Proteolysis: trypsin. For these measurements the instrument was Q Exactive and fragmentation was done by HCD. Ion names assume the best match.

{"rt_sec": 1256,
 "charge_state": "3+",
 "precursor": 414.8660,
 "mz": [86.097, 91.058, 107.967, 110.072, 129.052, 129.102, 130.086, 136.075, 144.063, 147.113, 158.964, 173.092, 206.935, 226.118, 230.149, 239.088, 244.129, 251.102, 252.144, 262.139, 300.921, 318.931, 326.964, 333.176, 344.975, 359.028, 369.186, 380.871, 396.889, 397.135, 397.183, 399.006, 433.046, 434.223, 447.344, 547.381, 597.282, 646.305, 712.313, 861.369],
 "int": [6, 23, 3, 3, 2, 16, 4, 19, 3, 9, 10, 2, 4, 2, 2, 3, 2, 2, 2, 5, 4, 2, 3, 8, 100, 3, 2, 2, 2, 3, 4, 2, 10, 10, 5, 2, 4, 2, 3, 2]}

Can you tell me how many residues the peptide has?
11 residues.

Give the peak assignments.
129.10 y1-18 | 130.09 y1-17 | 136.08 imm(Y) | 147.11 y1 | 230.15 b2 | 244.13 y2-18 | 262.14 y2 | 333.18 y3 | 434.22 y4 | 597.28 y5 | 646.31 b6 | 712.31 y6

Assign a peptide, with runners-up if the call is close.
* TKETADYTADK [0.99]

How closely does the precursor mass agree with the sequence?
The error is -1.1 ppm relative to the theoretical m/z of 414.8665.

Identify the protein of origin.
Late embryogenesis abundant protein At3g53040 (At3g53040, Q9LF88), residues 109 to 119; it is shared, with other genes numbering 2.